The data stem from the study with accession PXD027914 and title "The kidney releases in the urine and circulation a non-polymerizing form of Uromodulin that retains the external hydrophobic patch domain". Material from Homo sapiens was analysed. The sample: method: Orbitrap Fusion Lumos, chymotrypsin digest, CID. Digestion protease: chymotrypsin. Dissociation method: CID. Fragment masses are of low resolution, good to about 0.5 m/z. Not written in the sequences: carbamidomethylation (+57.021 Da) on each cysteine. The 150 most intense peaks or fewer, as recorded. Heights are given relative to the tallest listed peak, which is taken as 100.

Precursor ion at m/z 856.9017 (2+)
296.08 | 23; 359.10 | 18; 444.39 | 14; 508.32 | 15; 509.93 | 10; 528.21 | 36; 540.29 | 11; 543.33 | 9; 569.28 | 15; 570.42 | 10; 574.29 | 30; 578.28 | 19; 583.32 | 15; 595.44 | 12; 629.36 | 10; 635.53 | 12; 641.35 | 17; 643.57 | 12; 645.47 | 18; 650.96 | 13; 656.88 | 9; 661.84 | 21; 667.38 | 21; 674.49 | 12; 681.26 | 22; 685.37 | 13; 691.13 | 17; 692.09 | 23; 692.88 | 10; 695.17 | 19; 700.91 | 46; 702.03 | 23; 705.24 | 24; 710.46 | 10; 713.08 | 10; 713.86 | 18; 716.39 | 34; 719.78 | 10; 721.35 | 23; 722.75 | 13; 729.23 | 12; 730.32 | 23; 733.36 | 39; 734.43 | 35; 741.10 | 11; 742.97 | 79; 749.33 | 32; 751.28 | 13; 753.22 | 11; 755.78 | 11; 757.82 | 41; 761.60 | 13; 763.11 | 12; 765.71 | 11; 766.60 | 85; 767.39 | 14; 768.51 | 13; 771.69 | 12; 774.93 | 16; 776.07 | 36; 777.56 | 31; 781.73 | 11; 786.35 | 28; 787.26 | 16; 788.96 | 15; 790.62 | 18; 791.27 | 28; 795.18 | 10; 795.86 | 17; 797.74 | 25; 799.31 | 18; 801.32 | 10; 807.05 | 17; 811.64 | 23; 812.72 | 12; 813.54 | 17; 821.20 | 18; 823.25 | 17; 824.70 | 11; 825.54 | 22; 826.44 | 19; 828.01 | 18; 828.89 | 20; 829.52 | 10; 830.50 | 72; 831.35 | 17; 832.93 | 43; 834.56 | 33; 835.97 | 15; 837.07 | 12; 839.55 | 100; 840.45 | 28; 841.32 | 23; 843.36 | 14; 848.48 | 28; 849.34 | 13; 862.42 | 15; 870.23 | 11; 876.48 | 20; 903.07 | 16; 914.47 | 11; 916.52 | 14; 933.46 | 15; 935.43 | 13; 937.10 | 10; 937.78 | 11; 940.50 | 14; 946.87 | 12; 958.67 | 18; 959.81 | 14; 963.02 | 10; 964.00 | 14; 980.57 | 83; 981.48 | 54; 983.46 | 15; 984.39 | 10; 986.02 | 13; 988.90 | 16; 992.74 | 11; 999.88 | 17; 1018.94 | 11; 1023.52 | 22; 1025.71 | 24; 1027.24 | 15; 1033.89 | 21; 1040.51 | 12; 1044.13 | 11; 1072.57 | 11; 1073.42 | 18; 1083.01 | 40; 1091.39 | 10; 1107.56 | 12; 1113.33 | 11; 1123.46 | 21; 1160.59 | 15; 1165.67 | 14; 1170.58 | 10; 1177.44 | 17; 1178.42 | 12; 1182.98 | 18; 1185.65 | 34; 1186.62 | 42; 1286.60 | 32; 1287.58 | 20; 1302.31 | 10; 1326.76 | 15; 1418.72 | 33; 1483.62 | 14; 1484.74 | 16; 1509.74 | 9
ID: KTPENYPNAGLTMNY
Confidence: confident, 99%
Lower-ranked matches: nothing close
Molecular formula: C75H113N19O25S | Precursor mass error: +0.7 ppm | Cleavages seen: 8 of 14 | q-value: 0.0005 | Protein match: Plasminogen (PLG, P00747) | Position in protein: 411-425 | Cleavage: one end was not made by the enzyme | Residues the ladder does not order: K1-T2, P3-Y6, N8-G10
Fragment assignments: 296.08 y(2)+ +NY, 528.21 y(4)+ +TM, 641.35 y(5)+ +L, 980.57 y(9)+, 1483.62 y(13)+, 733.36 b(6)+, 830.50 b(7)+ +P, 1072.57 b(10)+ +NAG, 1185.65 b(11)+ +L, 1286.60 b(12)+ +T, 766.60 b(14)++ +MN, 716.39 b(6)-NH3+, 831.35 b(7)+ 13C, 981.48 y(9)+ 13C, 1287.58 b(12)+ 13C